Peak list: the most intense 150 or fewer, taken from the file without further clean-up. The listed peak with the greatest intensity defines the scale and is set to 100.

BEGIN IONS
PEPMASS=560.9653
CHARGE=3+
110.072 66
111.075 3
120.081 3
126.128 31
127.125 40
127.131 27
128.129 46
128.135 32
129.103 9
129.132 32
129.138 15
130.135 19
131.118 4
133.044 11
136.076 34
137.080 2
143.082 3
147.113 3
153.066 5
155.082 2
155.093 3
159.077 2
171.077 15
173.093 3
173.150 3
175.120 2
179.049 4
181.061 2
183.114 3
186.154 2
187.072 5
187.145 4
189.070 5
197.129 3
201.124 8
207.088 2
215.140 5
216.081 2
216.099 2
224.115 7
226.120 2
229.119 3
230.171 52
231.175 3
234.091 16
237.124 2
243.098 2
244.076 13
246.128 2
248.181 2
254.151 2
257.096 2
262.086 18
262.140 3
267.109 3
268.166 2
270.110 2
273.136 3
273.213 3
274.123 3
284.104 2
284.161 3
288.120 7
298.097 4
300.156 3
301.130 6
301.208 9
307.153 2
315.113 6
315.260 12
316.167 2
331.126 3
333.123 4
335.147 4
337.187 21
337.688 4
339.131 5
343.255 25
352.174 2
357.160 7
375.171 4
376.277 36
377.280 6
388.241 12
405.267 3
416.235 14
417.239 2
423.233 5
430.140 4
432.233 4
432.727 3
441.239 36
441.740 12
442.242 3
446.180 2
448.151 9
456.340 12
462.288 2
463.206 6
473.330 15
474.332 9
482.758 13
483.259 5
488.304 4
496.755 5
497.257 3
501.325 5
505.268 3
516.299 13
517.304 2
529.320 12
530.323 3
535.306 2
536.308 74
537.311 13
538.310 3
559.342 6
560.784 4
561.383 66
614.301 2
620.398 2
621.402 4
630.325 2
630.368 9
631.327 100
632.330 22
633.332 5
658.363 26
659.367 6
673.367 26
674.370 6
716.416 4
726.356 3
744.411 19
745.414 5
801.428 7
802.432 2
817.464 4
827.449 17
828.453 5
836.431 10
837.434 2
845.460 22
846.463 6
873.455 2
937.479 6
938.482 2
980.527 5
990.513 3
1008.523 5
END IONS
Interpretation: [TMT6plex]-ASQN[Deamidated]ITYHC[Carbamidomethyl]K[TMT6plex], 0.98
Formula: C67[13C]8H119N17[15N]2O22S
Monoisotopic mass: 1679.8707 Da
Precursor mass error: +2.0 ppm
Matched intensity: 61%
Order taken from the database: none
Explained peaks:
110.072	imm H
111.075	imm H isotope
126.128	reporter ion
127.125	reporter ion
127.131	reporter ion
128.129	reporter ion
128.135	reporter ion
129.132	reporter ion
129.138	reporter ion
130.135	reporter ion
133.044	imm C(cam)
136.076	imm Y
137.080	imm Y isotope
187.145	int. IT-CO
197.129	int. IT-H2O
201.124	int. N[Deamidated]I-CO
215.140	int. IT
216.099	int. SQ
229.119	int. N[Deamidated]I
230.171	cleaved tag
231.175	cleaved tag isotope
273.136	int. YH-CO
273.213	a1
298.097	int. HC[Carbamidomethyl]
301.130	int. YH
301.208	b1
331.126	int. SQN[Deamidated]
337.187	y3 2+
337.688	y3 2+ isotope
376.277	y1
377.280	y1 isotope
388.241	b2
488.304	a3
516.299	b3
517.304	b3 isotope
536.308	y2
537.311	y2 isotope
538.310	y2 2nd isotope
614.301	b4-NH3
631.327	b4
632.330	b4 isotope
633.332	b4 2nd isotope
673.367	y3
674.370	y3 isotope
716.416	a5
744.411	b5
745.414	b5 isotope
817.464	a6
827.449	b6-H2O
828.453	b6-H2O isotope
836.431	y4
837.434	y4 isotope
845.460	b6
846.463	b6 isotope
937.479	y5
938.482	y5 isotope
980.527	a7
990.513	b7-H2O
1008.523	b7

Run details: Sample: Mus musculus. Conditions of this sample: strain: C57BL/6J; material: pancreatic islets.